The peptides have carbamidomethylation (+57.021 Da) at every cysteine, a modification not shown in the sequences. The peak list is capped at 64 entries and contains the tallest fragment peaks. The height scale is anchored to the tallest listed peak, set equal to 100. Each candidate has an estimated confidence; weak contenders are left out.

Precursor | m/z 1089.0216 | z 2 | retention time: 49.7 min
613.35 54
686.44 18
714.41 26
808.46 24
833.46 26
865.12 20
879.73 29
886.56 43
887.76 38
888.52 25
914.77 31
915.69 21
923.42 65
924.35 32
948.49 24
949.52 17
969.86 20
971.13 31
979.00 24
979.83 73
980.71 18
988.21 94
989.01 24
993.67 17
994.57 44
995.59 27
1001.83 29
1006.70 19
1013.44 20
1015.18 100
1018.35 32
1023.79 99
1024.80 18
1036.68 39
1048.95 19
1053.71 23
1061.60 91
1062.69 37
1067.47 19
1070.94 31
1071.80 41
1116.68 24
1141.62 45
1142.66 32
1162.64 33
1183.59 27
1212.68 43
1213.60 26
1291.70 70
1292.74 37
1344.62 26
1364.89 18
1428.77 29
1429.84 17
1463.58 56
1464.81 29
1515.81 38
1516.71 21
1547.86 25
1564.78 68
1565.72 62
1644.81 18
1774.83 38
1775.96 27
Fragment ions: y(6)+ (613.35), b(6)+ (686.44), y(7)+ (714.41), b(7)+ (833.46), y(9)+ (886.56), b(8)+ (948.49), b(8)+ isotope (949.52), b(18)++ (988.21), b(19)++ (1023.79), b(9)+ (1061.60), b(9)+ isotope (1062.69), y(11)+ (1116.68), b(10)+ (1162.64), b(11)+ (1291.70), b(11)+ isotope (1292.74), y(13)+ (1344.62), b(13)+ (1463.58), b(14)+ (1564.78), b(14)+ isotope (1565.72), b(15)-NH3+ (1644.81), b(16)+ (1774.83), b(16)+ isotope (1775.96)
Rank 1: NTENRAFDLTEGDTPIAEAL
Chance of being right: 99%
Elemental formula: C92H145N25O36
Backbone bonds with an ion: 11 of 19
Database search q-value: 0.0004
From protein: Uncharacterized sugar epimerase YhfK (yhfK, O07609)
Residues: 192-211
Protein's organism: Bacillus subtilis
Neutral mass: 2176.029 Da
Cleavage: one end was not made by the enzyme
Stretches of unproven order: N1-A6, G12-D13, P15-I16, A17-E18

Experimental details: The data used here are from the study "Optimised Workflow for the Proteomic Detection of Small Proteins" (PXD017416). Organism of origin: Bacillus subtilis subsp. subtilis str. 168. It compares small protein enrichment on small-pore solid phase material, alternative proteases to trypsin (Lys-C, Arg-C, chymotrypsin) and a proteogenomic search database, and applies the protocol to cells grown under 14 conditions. Recorded for this sample: strain: 168 trp+; material: cells (intracellular proteins); extract: Lys-C digest; method: LTQ Orbitrap Elite, CID. Proteolysis: trypsin. The technique used to fragment the peptides was CID. Fragment m/z values are accurate only to about 0.5.